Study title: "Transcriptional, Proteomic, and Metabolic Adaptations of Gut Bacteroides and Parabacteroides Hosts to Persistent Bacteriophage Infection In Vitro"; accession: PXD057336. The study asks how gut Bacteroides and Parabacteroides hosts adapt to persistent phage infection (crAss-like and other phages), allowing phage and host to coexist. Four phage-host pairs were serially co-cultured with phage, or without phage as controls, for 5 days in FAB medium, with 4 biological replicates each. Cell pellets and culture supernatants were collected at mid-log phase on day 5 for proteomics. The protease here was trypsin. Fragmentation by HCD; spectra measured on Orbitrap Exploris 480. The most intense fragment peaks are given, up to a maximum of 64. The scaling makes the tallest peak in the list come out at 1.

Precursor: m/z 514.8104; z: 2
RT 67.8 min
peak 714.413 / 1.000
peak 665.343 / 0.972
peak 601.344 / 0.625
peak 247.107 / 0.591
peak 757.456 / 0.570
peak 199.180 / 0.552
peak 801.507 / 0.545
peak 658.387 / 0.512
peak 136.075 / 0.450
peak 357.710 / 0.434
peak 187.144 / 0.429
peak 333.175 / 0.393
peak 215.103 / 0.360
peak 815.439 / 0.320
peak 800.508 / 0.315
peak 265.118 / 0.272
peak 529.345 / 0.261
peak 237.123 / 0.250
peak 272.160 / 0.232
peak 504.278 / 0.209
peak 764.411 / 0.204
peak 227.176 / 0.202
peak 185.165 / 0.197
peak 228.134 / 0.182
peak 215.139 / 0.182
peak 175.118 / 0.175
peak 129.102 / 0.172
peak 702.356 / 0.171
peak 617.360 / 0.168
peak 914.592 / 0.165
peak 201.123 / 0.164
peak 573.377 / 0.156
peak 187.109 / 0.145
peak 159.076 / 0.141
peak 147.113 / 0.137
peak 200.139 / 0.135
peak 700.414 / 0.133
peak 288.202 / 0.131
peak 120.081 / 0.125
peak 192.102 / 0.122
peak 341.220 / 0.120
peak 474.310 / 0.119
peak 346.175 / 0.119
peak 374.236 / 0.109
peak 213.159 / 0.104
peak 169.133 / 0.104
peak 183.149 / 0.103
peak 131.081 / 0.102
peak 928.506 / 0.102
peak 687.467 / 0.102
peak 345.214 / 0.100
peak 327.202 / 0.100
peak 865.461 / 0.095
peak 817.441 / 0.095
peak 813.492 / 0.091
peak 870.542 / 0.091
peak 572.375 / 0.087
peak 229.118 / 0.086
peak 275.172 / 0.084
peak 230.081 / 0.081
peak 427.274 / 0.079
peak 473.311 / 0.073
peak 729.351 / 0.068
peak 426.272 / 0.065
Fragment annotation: 131.08 a(2), 159.08 b(2), 175.12 y(1), 272.16 b(3), 288.20 y(2), 529.35 y(5), 658.39 y(6), 757.46 y(7), 870.54 y(8)
Hits:
#1 SAIVEGLALR: 0.90
Chemical formula: C45H81N13O14
Explained intensity: 15%
Backbone bonds with an ion: 6 of 9
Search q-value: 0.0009
Measured neutral mass: 1027.606 Da
Residues whose order the peaks leave open: S1-A2, G6-A8
Probable co-eluting peptide: ILNIVVVQK, charge 2, m/z 513.34; its peaks: 147.11 y(1), 227.18 b(2), 275.17 y(2), 341.22 b(3), 374.24 y(3), 473.31 y(4), 572.38 y(5)